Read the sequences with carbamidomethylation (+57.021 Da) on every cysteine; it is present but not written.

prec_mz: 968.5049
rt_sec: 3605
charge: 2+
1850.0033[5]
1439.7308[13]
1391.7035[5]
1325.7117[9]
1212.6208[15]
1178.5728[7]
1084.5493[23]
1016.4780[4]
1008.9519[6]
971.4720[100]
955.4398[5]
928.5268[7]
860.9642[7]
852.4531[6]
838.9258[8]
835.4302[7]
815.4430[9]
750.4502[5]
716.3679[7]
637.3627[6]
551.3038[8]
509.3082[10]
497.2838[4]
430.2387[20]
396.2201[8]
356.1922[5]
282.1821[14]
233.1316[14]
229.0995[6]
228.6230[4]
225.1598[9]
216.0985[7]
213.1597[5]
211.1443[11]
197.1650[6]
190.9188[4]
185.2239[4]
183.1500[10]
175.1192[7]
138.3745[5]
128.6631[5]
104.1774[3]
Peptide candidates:
  NTPLANLQIPNCGLPSAR | very likely, 90%
Modifications: only the fixed ones; Calculated mass: 1934.9996 Da; Precursor mass error: -2.3 ppm
Peak annotations:
175.12  y1+
430.24  y4+
971.47  y9+
1084.55  y10+
1212.62  y11+
1325.71  y12+
1439.73  y13+
860.96  y16++
216.10  b2+
852.45  b8+
835.43  b8-NH3+
183.15  PL-CO internal
211.14  PL internal
282.18  PLA internal
356.19  NLQ internal
509.31  PLANL internal
637.36  PLANLQ internal

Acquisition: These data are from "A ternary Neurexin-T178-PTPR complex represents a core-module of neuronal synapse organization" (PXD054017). Species in the dataset: Mus musculus and Rattus norvegicus. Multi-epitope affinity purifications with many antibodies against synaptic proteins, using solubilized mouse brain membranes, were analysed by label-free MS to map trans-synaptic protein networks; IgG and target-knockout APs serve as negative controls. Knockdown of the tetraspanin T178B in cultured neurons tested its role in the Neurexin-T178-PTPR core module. The protease used was trypsin.